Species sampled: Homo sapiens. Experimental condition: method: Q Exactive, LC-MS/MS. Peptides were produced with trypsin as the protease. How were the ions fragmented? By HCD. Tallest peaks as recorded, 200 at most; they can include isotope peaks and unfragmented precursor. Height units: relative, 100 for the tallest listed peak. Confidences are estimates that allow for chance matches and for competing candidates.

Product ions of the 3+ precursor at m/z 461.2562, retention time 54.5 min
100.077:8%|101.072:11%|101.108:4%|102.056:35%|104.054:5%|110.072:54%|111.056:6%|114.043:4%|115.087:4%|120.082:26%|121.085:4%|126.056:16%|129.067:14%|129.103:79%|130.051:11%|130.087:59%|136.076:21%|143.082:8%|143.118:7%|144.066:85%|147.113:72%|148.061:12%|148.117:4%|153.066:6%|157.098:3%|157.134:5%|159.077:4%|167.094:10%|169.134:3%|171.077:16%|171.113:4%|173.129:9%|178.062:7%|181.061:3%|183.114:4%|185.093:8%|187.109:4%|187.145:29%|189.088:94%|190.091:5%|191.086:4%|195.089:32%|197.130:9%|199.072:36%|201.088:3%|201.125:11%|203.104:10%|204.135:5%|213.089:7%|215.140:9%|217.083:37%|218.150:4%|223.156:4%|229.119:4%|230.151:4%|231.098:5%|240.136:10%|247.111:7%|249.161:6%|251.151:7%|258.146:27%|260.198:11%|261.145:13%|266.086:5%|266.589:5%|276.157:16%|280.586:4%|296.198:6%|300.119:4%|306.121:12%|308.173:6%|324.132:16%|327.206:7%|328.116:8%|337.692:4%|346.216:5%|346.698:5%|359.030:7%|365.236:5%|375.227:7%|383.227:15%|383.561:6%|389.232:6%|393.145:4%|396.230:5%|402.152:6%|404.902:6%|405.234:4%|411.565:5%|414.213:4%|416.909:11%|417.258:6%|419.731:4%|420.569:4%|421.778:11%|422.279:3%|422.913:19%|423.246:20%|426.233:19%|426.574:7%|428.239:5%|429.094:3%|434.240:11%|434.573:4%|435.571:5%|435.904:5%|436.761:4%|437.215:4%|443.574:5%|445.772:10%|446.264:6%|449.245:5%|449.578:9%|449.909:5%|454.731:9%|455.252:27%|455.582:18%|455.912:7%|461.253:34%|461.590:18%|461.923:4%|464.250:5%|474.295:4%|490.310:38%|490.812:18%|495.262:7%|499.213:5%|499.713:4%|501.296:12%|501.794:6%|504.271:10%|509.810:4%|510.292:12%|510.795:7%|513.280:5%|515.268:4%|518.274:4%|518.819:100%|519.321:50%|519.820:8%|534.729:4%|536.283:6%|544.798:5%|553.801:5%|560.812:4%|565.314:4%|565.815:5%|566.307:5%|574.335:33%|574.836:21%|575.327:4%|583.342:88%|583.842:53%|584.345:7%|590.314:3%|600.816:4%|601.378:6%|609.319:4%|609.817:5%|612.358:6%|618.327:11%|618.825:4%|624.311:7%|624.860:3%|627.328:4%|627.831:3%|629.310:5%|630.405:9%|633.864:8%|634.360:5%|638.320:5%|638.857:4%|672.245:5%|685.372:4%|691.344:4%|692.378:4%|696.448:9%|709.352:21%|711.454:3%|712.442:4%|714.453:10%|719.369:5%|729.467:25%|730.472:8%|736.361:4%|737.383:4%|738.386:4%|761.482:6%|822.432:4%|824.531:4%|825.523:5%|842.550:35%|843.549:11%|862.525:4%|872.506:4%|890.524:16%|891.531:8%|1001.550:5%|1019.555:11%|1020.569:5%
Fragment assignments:
147.113 → y(1)
276.157 → y(2)
375.227 → y(3)
474.295 → y(4)
729.467 → y(6)
365.236 → y(6)^2+
842.550 → y(7)
421.778 → y(7)^2+
490.310 → y(8)^2+
518.819 → y(9)^2+
346.216 → y(9)^3+
583.342 → y(10)^2+
389.232 → y(10)^3+
633.864 → y(11)^2+
422.913 → y(11)^3+
217.083 → b(2)
454.731 → b(8)^2+
504.271 → b(9)^2+
553.801 → b(10)^2+
618.327 → b(11)^2+
129.103 → y(1)-H2O
130.087 → y(1)-NH3
258.146 → y(2)-H2O
711.454 → y(6)-H2O
712.442 → y(6)-NH3
824.531 → y(7)-H2O
825.523 → y(7)-NH3
509.810 → y(9)-H2O^2+
574.335 → y(10)-H2O^2+
624.860 → y(11)-H2O^2+
199.072 → b(2)-H2O
328.116 → b(3)-H2O
495.262 → b(9)-H2O^2+
544.798 → b(10)-H2O^2+
609.319 → b(11)-H2O^2+
609.817 → b(11)-NH3^2+
189.088 → a(2)
455.252 → precursor-H2O^3+
461.253 → precursor^3+
167.094 → internal-GH-CO
195.089 → internal-GH
201.125 → internal-VE-CO
203.104 → internal-TE-CO
213.089 → internal-TE-H2O
223.156 → internal-HL-CO
229.119 → internal-VE
231.098 → internal-TE
251.151 → internal-HL
306.121 → internal-EGH-H2O
308.173 → internal-GHL
324.132 → internal-EGH
437.215 → internal-EGHL
101.108 → immonium K
102.056 → immonium E
110.072 → immonium H
148.117 → y(1) 13C
190.091 → a(2) 13C
422.279 → y(7)^2+ 13C
423.246 → y(11)^3+ 13C
455.582 → precursor-H2O^3+ 13C
455.912 → precursor-H2O^3+ 13C2
461.590 → precursor^3+ 13C
461.923 → precursor^3+ 13C2
490.812 → y(8)^2+ 13C
519.321 → y(9)^2+ 13C
519.820 → y(9)^2+ 13C2
574.836 → y(10)-H2O^2+ 13C
583.842 → y(10)^2+ 13C
584.345 → y(10)^2+ 13C2
618.825 → b(11)^2+ 13C
634.360 → y(11)^2+ 13C
730.472 → y(6) 13C
843.549 → y(7) 13C
Best candidate: DTEGHLVRVVEK
Probability correct: 0.99
Not ruled out: none close
PTMs: none | Error: +7.7 ppm | Explained intensity: 60% | Bonds covered: 10 of 11 | Organism: Homo sapiens | Measured neutral mass: 1380.747 Da